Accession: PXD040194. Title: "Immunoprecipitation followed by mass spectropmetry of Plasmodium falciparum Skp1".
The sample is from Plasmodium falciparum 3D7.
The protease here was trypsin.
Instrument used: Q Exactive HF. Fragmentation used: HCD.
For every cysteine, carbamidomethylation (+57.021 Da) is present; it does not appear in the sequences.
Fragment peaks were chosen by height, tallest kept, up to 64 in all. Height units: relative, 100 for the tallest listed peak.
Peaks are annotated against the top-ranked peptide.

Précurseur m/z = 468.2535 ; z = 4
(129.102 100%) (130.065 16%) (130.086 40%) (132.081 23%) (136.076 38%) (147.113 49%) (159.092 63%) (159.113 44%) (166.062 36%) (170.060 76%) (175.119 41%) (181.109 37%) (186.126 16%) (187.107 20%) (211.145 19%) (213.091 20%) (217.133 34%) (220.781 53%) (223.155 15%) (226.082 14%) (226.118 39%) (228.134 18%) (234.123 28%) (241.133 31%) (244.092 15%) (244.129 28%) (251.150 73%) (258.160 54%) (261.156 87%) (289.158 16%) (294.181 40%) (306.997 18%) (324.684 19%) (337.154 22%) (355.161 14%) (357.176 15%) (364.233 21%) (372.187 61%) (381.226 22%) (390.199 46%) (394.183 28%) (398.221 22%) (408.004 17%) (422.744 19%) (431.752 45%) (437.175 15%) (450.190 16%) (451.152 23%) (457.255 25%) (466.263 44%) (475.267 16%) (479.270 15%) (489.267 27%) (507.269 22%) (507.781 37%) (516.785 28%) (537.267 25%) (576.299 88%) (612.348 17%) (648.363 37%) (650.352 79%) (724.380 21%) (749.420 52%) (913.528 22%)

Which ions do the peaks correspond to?
- y1 +K, 147.113
- y2 +N, 261.156
- y3 +E, 390.199
- y4 +V, 489.267
- y5 +S, 576.299
- b2 +IH, 251.150
- b3 +L, 364.233
- b5 +FH, 648.363
- b5++, 324.684
- b6++ +L, 381.226
- b7++ +T, 431.752
- b8++ +S, 475.267
- y1-H2O, 129.102
- y1-NH3, 130.086
- y2-NH3, 244.129
- y3-H2O, 372.187
- b7-H2O++, 422.744
- b8-H2O++, 466.263
- b9-H2O++, 516.785
- a2, 223.155
- int. HLF, 398.221

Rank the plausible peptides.
IHLFHLTSTPFSVENK
Conf.: firm
Alternative assignments: none found